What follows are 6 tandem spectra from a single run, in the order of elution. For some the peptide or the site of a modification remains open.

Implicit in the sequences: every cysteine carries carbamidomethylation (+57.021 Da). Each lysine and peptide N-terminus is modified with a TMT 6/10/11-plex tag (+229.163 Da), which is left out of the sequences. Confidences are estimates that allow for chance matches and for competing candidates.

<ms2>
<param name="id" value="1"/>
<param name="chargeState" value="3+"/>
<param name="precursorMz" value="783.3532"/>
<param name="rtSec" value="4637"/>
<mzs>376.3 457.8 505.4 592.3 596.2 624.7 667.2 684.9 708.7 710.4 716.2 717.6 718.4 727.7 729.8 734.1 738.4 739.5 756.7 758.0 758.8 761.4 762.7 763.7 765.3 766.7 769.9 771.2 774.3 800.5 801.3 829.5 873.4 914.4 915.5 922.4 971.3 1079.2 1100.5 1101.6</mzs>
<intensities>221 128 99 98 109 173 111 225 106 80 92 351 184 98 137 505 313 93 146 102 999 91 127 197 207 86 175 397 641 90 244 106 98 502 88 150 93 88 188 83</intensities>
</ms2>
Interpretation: EVDDILGEGSDDS[Phospho]DSEK
Estimated confidence: weak, 55%
Other possibilities: EVDDILGEGS[Phospho]DDSDSEK, very weak, 35%; EVDDILGEGSDDSDS[Phospho]EK, very weak, 10%
The fragments leave the site open.
Measured neutral mass: 2347.038 Da
Peak labels (first sequence): 376.3 -> y1; 505.4 -> y2; 592.3 -> y3; 596.2 -> y8(2+); 624.7 -> y9(2+); 717.6 -> y11(2+); 774.3 -> y12(2+); 801.3 -> b5; 914.4 -> b6; 1100.5 -> b8; 922.4 -> b15(2+); 971.3 -> y6-H2O; 708.7 -> y11-H2O(2+); 765.3 -> y12-H2O(2+); 873.4 -> b15-H3PO4(2+); 915.5 -> b6 iso1; 1101.6 -> b8 iso1

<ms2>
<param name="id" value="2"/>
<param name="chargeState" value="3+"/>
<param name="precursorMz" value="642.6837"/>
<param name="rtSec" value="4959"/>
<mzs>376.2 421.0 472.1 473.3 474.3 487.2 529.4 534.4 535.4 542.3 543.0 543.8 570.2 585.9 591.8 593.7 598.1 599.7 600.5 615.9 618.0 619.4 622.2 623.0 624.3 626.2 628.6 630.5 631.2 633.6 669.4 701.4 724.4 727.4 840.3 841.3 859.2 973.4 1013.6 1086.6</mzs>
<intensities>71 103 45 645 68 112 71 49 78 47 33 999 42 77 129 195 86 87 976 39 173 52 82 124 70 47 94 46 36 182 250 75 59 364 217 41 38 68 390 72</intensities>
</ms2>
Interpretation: SPSSLSANIISS[Phospho]PK
Estimated confidence: strong, 95%
Precursor error: +0.8 ppm
Measured neutral mass: 1925.029 Da
Peak labels: 376.2 -> y1; 727.4 -> y4; 840.3 -> y5; 534.4 -> y7(2+); 701.4 -> b5; 487.2 -> b8(2+); 1086.6 -> b9; 543.8 -> b9(2+); 600.5 -> b10(2+); 542.3 -> y3-H3PO4; 421.0 -> y5(2+) or b7-H2O(2+); 473.3 -> y2 or a3; 591.8 -> b10-H2O(2+) or b10-NH3(2+); 841.3 -> y5 iso1

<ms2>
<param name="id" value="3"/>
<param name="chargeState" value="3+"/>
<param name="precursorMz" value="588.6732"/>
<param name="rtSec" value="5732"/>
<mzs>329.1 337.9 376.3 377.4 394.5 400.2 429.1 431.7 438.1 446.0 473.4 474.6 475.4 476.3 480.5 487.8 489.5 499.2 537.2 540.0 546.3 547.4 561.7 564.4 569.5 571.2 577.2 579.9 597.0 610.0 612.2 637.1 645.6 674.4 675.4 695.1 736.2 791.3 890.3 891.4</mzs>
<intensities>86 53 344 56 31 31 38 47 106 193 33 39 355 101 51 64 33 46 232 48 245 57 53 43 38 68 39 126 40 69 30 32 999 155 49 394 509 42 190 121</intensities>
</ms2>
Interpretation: SPS[Phospho]PLVSLQAVK
Estimated confidence: moderate, 65%
Other possibilities: S[Phospho]PSPLVSLQAVK, very weak, 35%
The fragments leave the site open.
Measured neutral mass: 1762.998 Da
Peak labels (first sequence): 376.3 -> y1; 475.4 -> y2; 546.3 -> y3; 674.4 -> y4; 438.1 -> y6(2+); 791.3 -> b5; 890.3 -> b6; 446.0 -> b6(2+); 610.0 -> b9(2+); 645.6 -> b10(2+); 695.1 -> b11(2+); 537.2 -> b8-H2O(2+) or b8-NH3(2+); 377.4 -> y1 iso1; 476.3 -> y2 iso1; 547.4 -> y3 iso1; 891.4 -> b6 iso1

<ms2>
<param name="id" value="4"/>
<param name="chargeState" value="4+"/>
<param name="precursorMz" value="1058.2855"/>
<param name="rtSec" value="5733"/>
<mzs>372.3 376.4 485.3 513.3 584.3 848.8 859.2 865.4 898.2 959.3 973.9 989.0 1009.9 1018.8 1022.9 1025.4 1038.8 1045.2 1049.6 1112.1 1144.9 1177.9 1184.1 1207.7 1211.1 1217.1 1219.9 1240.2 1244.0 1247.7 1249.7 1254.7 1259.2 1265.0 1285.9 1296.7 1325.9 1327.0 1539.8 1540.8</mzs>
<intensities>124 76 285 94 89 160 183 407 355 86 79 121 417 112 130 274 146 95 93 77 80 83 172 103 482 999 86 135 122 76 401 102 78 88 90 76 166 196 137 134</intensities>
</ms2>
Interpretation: AAIPPPVYEEQDRPRS[Phospho]PTGPSNSFLANMGGTVAHK
Estimated confidence: weak, 45%
Other possibilities: AAIPPPVYEEQDRPRSPTGPS[Phospho]NSFLANMGGTVAHK, very weak, 15%; AAIPPPVYEEQDRPRSPTGPSNS[Phospho]FLANMGGTVAHK, very weak, 15%; AAIPPPVYEEQDRPRSPT[Phospho]GPSNSFLANMGGTVAHK, very weak, 10%
The fragments leave the site open.
Measured neutral mass: 4229.113 Da
Peak labels (first sequence): 376.4 -> y1; 513.3 -> y2; 584.3 -> y3; 959.3 -> y17(2+); 1219.9 -> y21(2+); 898.2 -> y23(3+); 1217.1 -> y31(3+); 1249.7 -> y32(3+); 372.3 -> b2; 485.3 -> b3; 1296.7 -> b10; 1539.8 -> b12; 848.8 -> b13(2+); 1240.2 -> b33(3+); 1259.2 -> y22-H2O(2+); 865.4 -> y23-H3PO4(3+); 973.9 -> b25-H3PO4(3+); 1009.9 -> y18(2+) or b16-H3PO4(2+); 1540.8 -> b12 iso1

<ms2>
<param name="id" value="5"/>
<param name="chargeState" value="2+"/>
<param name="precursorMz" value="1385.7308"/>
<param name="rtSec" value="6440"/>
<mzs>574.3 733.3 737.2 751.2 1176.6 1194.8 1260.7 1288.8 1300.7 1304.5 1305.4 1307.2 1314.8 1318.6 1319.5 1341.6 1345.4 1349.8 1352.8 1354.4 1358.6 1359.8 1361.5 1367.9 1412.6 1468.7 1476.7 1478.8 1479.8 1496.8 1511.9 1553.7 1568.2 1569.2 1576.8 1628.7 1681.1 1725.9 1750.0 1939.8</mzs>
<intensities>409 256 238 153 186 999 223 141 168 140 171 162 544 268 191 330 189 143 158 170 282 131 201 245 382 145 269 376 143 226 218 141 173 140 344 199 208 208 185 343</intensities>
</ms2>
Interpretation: RYS[Phospho]DLTTLVAFPSSSVYPTK
Estimated confidence: weak, 45%
Other possibilities: RYSDLT[Phospho]TLVAFPSSSVYPTK, very weak, 35%; RYSDLTT[Phospho]LVAFPSSSVYPTK, very weak, 5%
The fragments leave the site open.
Measured neutral mass: 2769.447 Da
Peak labels (first sequence): 574.3 -> y3; 737.2 -> y4; 1194.8 -> y9; 1341.6 -> y10; 1412.6 -> y11; 1511.9 -> y12; 1725.9 -> y14; 1939.8 -> y16; 1358.6 -> b9; 1576.8 -> b11; 1176.6 -> y9-H2O; 733.3 -> b4-H3PO4; 1260.7 -> b9-H3PO4; 1478.8 -> b11-H3PO4; 1750.0 -> b14-H3PO4; 1359.8 -> b9 iso1; 1479.8 -> b11-H3PO4 iso1

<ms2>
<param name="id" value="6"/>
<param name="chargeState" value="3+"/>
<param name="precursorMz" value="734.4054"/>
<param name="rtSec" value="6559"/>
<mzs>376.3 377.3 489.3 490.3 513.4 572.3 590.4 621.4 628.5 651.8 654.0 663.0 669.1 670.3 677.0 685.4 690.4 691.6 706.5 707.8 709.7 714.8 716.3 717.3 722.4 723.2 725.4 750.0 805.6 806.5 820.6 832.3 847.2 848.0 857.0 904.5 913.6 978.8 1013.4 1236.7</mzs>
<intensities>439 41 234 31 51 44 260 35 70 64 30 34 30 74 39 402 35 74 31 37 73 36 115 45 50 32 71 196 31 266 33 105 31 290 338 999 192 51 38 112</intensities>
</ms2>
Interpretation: LSTS[Phospho]TTIENIEITIK
Estimated confidence: very weak, 20%
Other possibilities: LS[Phospho]TSTTIENIEITIK, very weak, 20%; LSTST[Phospho]TIENIEITIK, very weak, 15%; LSTSTT[Phospho]IENIEITIK, very weak, 15%
The fragments leave the site open.
Measured neutral mass: 2200.194 Da
Peak labels (first sequence): 376.3 -> y1; 489.3 -> y2; 590.4 -> y3; 832.3 -> y5; 1013.4 -> b7; 685.4 -> b10(2+); 750.0 -> b11(2+); 806.5 -> b12(2+); 857.0 -> b13(2+); 913.6 -> b14(2+); 513.4 -> b3-H2O; 848.0 -> b13-H2O(2+); 904.5 -> b14-H2O(2+); 670.3 -> a4; 377.3 -> y1 iso1; 490.3 -> y2 iso1

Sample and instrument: The sample was taken from Homo sapiens. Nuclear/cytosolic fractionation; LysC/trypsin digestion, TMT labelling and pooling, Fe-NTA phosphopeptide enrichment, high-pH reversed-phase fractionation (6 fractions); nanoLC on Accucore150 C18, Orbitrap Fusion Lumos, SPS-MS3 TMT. Sample conditions: strain: HEK293T; material: cells; extract: phosphopeptide enrichment (Fe-NTA); fraction: 1. Digestion protease: trypsin. Spectra were recorded on Orbitrap Fusion Lumos using CID fragmentation. Low-resolution MS/MS; allow 0.5 m/z on fragment masses.